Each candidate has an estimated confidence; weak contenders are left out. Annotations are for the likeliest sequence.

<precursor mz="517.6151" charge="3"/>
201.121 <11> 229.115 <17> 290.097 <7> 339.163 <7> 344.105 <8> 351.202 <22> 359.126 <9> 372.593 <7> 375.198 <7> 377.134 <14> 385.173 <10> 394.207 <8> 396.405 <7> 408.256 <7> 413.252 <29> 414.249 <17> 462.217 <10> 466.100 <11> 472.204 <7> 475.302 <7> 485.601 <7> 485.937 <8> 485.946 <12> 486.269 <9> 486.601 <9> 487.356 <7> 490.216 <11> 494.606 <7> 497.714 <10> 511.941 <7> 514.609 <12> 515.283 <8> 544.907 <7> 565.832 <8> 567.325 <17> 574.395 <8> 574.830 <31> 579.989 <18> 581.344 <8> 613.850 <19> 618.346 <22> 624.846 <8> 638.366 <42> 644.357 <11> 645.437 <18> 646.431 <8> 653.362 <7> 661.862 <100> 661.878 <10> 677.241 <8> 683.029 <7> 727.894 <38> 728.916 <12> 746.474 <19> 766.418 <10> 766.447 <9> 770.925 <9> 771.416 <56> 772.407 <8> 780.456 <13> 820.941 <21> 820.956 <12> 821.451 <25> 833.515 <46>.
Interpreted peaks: a2 (201.121); b2 (229.115); int. SSD (290.097); b4-H2O (385.173); y8-H2O^2 (408.256); a5 (462.217); b5-H2O (472.204); y4 (487.356); b5 (490.216); p-NH3^3 (511.941); y11-H2O^2 (565.832); y5 (574.395); y11^2 (574.830); y12^2 (618.346); y6 (645.437); y13^2 (661.862); y7 (746.474); y8 (833.515)
Best match: DLSSSDLSTASKIVK
Reliability: secure, 99%
Competing matches: -
Modifications: none
Formula: C65H115N17O26
Calculated monoisotopic mass: 1549.8199 Da
Error: +2.3 ppm
Share of listed intensity explained: 36%
Protein: Pregnancy zone protein (Pzp, Q61838)
Position in protein: 1240-1254
Species: Mus musculus
Observed mass: 1549.823 Da

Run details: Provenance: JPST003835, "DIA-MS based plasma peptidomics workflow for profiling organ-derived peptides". In terms of species, the sample is from Mus musculus. Sample conditions: material: plasma; extract: endogenous peptide extract. Which protease was used? None; the peptides were measured undigested. Measurements were performed with timsTOF HT as the instrument.